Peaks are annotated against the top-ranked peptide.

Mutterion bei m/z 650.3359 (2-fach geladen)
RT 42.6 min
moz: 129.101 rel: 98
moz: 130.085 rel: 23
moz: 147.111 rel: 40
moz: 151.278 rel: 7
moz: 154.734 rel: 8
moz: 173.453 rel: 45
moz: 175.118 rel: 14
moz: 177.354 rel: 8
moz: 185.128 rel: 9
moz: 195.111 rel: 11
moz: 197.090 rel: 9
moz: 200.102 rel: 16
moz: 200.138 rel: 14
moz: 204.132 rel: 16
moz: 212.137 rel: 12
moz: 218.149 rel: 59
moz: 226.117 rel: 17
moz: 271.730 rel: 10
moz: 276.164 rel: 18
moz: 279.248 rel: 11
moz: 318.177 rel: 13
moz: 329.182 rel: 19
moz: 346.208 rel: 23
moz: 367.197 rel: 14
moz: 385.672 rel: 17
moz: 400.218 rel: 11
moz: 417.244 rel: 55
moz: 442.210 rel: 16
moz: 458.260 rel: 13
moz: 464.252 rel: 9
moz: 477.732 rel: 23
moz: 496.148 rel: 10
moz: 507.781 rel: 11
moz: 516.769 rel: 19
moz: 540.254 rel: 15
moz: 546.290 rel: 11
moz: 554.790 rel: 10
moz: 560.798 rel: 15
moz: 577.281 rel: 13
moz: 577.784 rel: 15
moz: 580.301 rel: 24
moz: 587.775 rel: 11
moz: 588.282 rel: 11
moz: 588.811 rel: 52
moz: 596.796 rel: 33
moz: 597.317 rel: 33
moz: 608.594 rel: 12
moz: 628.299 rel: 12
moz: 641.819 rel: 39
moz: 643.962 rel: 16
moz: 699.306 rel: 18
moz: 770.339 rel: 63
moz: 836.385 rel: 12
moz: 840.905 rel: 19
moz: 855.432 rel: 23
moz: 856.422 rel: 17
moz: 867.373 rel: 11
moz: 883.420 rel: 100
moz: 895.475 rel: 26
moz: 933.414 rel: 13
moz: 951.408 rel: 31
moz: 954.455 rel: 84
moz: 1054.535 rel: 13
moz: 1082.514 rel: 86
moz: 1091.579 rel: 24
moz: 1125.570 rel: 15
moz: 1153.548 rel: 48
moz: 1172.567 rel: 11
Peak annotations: 129.101 y(1)-H2O, 130.085 y(1)-NH3, 147.111 y(1), 185.128 AI internal, 200.102 QA internal, 200.138 y(2)-H2O, 218.149 y(2), 329.182 y(3)-NH3, 346.208 y(3), 385.672 b(6)++, 400.218 y(4)-NH3, 417.244 y(4), 477.732 b(8)++, 507.781 y(9)++, 577.281 b(10)++, 577.784 b(10)++ isotope, 641.819 p-NH3++, 699.306 b(5), 770.339 b(6), 883.420 b(7), 954.455 b(8), 1082.514 b(9), 1153.548 b(10)
Ranked matches:
1. (fo)-QEREQAIAQAK - very likely, 85%
Molecular formula: C53H90N18O20 | Theoretical neutral mass: 1298.6579 Da | Explained intensity: 54% | Organism: Enterocloster citroniae | Measured neutral mass: 1298.657 Da | Order taken from the database: Q1-E2, R3-Q5

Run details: Conditions of this sample: material: cell lysate; treatment: vehicle (DMSO); time: 4 h. The peptides come from proteins digested with trypsin. Mass spectrometer: Orbitrap Fusion.